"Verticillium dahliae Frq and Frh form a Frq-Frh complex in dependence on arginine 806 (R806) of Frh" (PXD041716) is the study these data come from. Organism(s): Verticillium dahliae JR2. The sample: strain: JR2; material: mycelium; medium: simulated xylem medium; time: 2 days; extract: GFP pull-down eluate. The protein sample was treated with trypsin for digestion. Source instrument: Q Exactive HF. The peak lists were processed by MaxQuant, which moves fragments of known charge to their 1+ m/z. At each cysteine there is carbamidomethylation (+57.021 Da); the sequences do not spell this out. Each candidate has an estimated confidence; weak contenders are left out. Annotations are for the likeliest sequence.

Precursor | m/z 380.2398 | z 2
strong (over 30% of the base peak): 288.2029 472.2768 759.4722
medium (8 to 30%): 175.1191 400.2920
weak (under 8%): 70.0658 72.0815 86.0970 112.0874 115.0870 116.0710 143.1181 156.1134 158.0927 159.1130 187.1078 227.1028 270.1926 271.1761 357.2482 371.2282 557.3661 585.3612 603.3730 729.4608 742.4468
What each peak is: [(175.1191, "y1 +R"), (288.2029, "y2 +L"), (371.2282, "b4"), (472.2768, "b5 +T"), (585.3612, "b6 +L"), (158.0927, "y1-NH3"), (270.1926, "y2-H2O"), (271.1761, "y2-NH3"), (557.3661, "a6"), (759.4722, "precursor"), (86.0970, "immonium L/I"), (112.0874, "immonium R-NH3")]
What it could be:
  SLGLTLR, 0.65